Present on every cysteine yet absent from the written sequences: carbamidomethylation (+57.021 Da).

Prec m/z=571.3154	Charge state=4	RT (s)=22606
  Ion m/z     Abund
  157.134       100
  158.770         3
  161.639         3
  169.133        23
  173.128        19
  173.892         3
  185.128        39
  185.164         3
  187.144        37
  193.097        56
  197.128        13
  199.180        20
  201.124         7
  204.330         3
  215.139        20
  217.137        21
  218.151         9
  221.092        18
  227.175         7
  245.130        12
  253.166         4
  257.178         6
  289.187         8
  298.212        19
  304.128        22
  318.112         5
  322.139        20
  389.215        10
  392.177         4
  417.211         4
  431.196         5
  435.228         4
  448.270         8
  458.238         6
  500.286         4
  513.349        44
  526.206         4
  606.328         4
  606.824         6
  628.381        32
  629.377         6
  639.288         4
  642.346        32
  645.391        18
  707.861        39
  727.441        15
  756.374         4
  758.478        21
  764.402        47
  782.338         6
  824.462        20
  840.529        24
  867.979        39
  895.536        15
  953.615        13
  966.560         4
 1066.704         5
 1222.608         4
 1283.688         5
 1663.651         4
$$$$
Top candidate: GYTLISGGTDNHLILVDLRPK
Match confidence: 99%
Modified residues: none
Molecular formula: C102H168N28O31
Mass error: -4.6 ppm
Explained intensity: 34%
Backbone bonds with an ion: 11 of 20
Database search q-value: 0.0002
Protein match: glycine hydroxymethyltransferase (TRIADDRAFT_53932, B3RMF1)
Residues: 398-418
Measured neutral mass: 2281.232 Da
Peak annotations:
m/z 513.349: y4
m/z 257.178: y4++
m/z 628.381: y5
m/z 727.441: y6
m/z 840.529: y7
m/z 953.615: y8
m/z 1066.704: y9
m/z 824.462: y15++
m/z 867.979: y16++
m/z 221.092: b2
m/z 322.139: b3
m/z 435.228: b4
m/z 304.128: b3-H2O
m/z 417.211: b4-H2O
m/z 193.097: a2

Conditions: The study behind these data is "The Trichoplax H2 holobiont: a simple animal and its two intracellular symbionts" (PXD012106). Source species: Trichoplax sp. H2. Metaproteomics of whole Trichoplax H2 animals hosting two intracellular bacterial symbionts. Pooled samples of 10 or 30 individuals were analysed to characterise symbiont physiology. No experimental contrast between conditions is designed. Experimental condition: material: whole animals. Digestion protease: trypsin. Acquisition details: instrument Q Exactive, fragmentation HCD.